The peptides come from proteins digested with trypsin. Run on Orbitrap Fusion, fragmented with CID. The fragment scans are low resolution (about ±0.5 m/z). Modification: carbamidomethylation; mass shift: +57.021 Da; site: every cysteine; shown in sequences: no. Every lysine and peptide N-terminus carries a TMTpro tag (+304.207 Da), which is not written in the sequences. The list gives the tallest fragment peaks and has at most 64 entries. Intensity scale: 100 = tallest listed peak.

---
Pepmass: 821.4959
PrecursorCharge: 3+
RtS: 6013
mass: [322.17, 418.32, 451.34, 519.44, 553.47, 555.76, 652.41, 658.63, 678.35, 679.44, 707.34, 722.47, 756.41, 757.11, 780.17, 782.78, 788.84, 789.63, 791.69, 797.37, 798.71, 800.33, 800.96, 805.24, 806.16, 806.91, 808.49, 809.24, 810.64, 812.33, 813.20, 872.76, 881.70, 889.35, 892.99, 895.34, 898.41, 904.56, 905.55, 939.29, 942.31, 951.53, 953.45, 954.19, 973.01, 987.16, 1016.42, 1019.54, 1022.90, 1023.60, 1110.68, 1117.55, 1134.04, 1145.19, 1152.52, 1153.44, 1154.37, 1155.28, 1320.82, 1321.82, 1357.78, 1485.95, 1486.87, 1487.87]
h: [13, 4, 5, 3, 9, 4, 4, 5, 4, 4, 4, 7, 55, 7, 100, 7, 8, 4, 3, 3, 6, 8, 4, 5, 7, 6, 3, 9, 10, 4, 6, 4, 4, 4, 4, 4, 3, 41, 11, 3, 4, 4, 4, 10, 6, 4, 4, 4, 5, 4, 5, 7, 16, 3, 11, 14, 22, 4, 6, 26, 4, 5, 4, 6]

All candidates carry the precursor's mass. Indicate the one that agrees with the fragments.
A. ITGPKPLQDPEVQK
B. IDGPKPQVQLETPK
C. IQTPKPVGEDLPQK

It is A, ITGPKPLQDPEVQK. Matched fragment ions of the b and y series: 17 for A, 5 for B and 7 for C.

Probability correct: 99%
Fragment ions: b1 418.32; y1 451.34; b2 519.44; b5^2+ 553.47; b7^2+ 658.63; y3 678.35; b8^2+ 722.47; b9^2+ 780.17; b11^2+ 892.99; y5 904.56; y5 iso1 905.55; y6 1019.54; y9 1357.78